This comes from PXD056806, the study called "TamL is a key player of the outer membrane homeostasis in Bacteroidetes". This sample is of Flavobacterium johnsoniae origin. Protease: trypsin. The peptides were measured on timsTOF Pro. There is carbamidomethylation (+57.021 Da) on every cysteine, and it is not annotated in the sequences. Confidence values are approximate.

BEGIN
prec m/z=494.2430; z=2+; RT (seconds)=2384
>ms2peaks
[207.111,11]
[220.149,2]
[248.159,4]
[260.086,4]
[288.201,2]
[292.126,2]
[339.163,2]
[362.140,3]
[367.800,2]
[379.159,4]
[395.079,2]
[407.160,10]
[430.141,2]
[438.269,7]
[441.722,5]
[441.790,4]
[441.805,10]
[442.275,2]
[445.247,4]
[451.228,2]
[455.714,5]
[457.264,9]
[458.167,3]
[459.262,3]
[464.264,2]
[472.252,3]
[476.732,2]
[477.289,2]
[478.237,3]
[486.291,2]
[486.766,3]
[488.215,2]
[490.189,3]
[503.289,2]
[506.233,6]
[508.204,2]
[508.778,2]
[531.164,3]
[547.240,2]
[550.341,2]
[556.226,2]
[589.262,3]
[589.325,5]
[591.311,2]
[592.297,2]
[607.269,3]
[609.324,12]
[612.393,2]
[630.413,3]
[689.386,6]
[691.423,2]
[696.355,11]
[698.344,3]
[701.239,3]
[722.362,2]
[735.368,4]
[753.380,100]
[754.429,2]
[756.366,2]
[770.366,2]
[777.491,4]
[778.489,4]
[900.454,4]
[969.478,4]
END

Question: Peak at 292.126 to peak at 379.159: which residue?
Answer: Gap 87.033: serine (S), residue mass 87.032.

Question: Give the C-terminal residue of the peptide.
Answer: K, that is, lysine.

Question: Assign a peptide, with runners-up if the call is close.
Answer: SFGSDFVTK (99%)

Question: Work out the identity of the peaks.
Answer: y2 (248.159); y5 (609.324); y6 (696.355); y7 (753.380); y8 (900.454); b3 (292.126); b4 (379.159); y5-H2O (591.311); y5-NH3 (592.297); y7-H2O (735.368); y8-H2O^2 (441.722); a2 (207.111); int GSD (260.086)

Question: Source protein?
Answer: Carbohydrate family 9 binding domain-like (SAMN05444388_101140, A0A1M5FWE4), residues 477 to 485.

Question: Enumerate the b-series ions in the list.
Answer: b3 and b4.

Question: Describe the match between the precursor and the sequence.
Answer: The calculated value is m/z 494.2427, and the resulting error is +0.5 ppm.